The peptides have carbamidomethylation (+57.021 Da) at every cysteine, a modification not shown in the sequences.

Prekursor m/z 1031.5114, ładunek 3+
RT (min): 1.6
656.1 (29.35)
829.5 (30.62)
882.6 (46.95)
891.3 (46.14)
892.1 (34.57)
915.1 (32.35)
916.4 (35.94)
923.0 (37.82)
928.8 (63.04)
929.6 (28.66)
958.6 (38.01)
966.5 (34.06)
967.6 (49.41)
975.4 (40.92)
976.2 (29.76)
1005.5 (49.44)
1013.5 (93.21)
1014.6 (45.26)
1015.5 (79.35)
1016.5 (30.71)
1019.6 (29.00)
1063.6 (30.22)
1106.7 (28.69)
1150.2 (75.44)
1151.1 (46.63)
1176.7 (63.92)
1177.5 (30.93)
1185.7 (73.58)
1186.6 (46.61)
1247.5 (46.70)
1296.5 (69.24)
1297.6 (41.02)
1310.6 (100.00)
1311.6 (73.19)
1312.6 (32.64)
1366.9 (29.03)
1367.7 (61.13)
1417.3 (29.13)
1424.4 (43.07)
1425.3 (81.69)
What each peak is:
ion	m/z
b27++	1425.3
y9	1015.5
b11	1176.7
b26++	1367.7
b12	1247.5
b17++	891.3
y8	958.6
b11 iso1	1177.5
y9 iso1	1016.5
y7	829.5
b10	1063.6
Match: HPLAVSTLDELANGSFQP(+15.99)AIGEIDELDPK
Probability correct: 0.35
Lower-ranked matches: -

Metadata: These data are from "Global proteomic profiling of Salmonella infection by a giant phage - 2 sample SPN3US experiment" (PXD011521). The peptides result from digestion with trypsin. The peptides were measured on LTQ Orbitrap Velos. Fragment m/z values are accurate only to about 0.5.